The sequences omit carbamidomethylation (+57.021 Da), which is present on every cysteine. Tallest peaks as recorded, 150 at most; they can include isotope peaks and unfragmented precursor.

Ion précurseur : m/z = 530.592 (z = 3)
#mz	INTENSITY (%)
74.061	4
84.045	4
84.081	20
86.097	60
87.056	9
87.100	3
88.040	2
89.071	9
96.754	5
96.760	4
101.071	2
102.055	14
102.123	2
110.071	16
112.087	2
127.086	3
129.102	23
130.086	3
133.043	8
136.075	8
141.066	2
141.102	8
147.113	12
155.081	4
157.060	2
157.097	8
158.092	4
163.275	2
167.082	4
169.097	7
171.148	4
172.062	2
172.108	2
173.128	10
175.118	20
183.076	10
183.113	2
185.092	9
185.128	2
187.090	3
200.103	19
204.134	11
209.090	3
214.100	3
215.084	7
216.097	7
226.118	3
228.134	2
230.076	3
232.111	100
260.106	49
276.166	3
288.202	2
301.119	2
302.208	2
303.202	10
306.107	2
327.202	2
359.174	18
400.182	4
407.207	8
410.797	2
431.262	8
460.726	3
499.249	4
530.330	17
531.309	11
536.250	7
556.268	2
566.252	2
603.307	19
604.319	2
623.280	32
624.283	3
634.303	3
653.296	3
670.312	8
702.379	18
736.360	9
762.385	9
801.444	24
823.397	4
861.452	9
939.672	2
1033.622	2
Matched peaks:
- 74.061: Imm-T
- 84.045: Imm-E-H2O
- 84.081: Imm-K-NH3
- 86.097: Imm-L/I
- 87.056: a1
- 87.100: Imm-L/I isotope
- 102.055: Imm-E
- 112.087: Imm-R-NH3
- 158.092: y1-NH3
- 175.118: y1
- 226.118: b2-NH3
- 276.166: y2
- 407.207: y3
- 460.726: y8(2+)
- 536.250: y4
- 623.280: y5
- 624.283: y5 isotope
- 653.296: b7-NH3
- 670.312: b7
- 736.360: y6
- 823.397: y7
Assignment: NKGPSGEPSISEMTR, probability 99%
Chemical formula: C64H108N20O25S; Theoretical neutral mass: 1588.7515 Da; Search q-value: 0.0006; Stretches of unproven order: N1-E7
Probably mixed in: CVVVGDGAVGK, 2+, precursor 530.78. Ions: y1 147.113, y2 204.134, b2 260.106, y3 303.202, b3 359.174, y5 431.262, y7 603.307, y8 702.379, y9 801.444

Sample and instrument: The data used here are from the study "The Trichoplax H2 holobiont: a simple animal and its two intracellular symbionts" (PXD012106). The origin of the sample is Trichoplax sp. H2. Sample details: material: whole animals. Protease: trypsin. Acquisition details: instrument Q Exactive, fragmentation HCD.